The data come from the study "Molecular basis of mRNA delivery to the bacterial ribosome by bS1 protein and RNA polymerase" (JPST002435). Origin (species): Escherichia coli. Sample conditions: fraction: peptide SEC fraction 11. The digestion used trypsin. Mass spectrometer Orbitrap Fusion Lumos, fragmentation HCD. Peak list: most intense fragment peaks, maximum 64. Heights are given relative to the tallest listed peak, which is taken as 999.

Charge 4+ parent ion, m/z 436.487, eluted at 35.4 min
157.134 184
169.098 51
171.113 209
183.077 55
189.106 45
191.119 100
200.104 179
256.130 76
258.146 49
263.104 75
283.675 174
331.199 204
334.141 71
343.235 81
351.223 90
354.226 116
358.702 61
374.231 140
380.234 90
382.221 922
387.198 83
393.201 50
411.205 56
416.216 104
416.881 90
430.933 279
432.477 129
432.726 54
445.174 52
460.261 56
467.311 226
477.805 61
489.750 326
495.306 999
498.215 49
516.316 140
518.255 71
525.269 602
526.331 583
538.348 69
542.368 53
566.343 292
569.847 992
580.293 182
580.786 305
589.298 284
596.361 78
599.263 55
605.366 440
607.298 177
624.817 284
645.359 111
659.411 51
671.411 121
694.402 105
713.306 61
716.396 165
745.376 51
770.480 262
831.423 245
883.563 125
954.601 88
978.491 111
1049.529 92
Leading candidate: RGPAIAQAFDAEGKPSK
Conf.: confident, 99%
Modifications: none; Elemental formula: C76H123N23O24; Calculated monoisotopic mass: 1741.9111 Da; Cleavages seen: 10 of 16; Measured neutral mass: 1741.919 Da; Stretches of unproven order: R1-A4, G13-K14, P15-K17
Labelled peaks: 331.199: y(3) | 516.316: y(5) | 645.359: y(6) | 716.396: y(7) | 358.702: y(7)^2 | 831.423: y(8) | 416.216: y(8)^2 | 978.491: y(9) | 489.750: y(9)^2 | 1049.529: y(10) | 525.269: y(10)^2 | 589.298: y(11)^2 | 393.201: y(11)^3 | 624.817: y(12)^2 | 416.881: y(12)^3 | 382.221: b(4) | 495.306: b(5) | 566.343: b(6) | 283.675: b(6)^2 | 694.402: b(7) | 580.293: y(11)-H2O^2 | 580.786: y(11)-NH3^2 | 354.226: a(4) | 467.311: a(5) | 538.348: a(6) | 169.098: internal PA | 200.104: internal AQ | 263.104: internal FD | 334.141: internal AFD